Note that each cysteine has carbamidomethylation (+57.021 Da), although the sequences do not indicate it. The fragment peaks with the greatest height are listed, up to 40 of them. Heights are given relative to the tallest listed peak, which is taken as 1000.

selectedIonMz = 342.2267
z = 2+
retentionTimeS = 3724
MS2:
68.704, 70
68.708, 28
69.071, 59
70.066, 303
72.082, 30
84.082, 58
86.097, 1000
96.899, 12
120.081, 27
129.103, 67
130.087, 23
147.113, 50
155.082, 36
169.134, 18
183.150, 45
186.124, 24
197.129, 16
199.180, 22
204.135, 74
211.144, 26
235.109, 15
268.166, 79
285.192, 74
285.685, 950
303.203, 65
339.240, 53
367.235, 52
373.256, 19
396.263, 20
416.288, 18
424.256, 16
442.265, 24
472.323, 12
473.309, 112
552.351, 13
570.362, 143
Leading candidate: IPGLVGK - 99%
Intensity explained: 89%
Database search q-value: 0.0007
Protein's organism: Mus musculus
Assigned peaks:
Imm-P 70.07
Imm-V 72.08
Imm-K-NH3 84.08
Imm-L/I 86.10
y(1)-H2O 129.10
y(1)-NH3 130.09
y(1) 147.11
int PG 155.08
a(2) 183.15
y(2)-H2O 186.12
y(2) 204.14
b(2) 211.14
b(3) 268.17
y(3)-H2O 285.19
y(6)++ 285.69
y(3) 303.20
int PGLV 367.24
y(4) 416.29
int PGLVG 424.26
y(5) 473.31
y(6) 570.36

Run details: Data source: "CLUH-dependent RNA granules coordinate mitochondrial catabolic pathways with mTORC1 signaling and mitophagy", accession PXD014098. The biological source of the sample is Mus musculus. Conditions of this sample: material: primary hepatocytes; genotype: liver-specific Cluh knockout. Cleaved with trypsin. For these measurements the instrument was Q Exactive and fragmentation was done by HCD.